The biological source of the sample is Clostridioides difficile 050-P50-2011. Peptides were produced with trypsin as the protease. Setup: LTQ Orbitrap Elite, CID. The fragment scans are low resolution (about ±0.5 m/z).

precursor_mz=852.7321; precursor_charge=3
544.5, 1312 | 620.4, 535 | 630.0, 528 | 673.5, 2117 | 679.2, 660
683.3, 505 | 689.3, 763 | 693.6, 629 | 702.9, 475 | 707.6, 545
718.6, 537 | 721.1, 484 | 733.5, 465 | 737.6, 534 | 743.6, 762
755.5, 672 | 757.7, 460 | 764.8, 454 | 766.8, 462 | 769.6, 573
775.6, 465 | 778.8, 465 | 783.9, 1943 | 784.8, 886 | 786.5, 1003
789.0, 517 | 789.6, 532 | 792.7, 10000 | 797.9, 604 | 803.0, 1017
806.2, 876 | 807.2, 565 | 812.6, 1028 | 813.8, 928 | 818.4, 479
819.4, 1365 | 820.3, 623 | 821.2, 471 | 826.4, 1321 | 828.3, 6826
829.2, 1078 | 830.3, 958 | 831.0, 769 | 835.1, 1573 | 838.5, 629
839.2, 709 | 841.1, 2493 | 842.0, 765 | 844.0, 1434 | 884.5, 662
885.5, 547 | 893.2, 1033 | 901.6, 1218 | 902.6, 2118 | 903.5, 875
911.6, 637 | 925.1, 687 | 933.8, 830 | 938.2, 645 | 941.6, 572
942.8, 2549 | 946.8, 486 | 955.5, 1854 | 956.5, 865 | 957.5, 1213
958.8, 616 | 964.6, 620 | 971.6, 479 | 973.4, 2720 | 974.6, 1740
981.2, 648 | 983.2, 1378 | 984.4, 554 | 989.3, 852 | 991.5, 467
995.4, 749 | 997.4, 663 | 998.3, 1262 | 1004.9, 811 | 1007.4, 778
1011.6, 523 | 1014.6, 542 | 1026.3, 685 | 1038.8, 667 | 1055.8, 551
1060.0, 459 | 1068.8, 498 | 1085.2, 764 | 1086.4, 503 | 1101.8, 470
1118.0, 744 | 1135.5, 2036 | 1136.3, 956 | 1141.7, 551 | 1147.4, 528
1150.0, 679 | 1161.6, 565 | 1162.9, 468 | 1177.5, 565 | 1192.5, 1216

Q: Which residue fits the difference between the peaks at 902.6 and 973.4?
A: The distance between the peaks is 70.8, which fits the residue mass of alanine (A), 71.0.

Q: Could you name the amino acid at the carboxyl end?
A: Arginine, R.

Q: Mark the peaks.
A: 544.5 y5; 673.5 y6; 786.5 y7; 1014.6 y9; 792.7 y15++; 828.3 y16++; 901.6 y17++; 983.2 y18++; 755.5 b7; 902.6 b8; 973.4 b9; 942.8 b18++; 955.5 b9-H2O; 903.5 b8 isotope; 974.6 b9 isotope

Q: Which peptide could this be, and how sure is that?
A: GSNGFEYFAPANTDANNIEGQAIR (very high, 99%)

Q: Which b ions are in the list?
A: b7, b8, b9 and b18.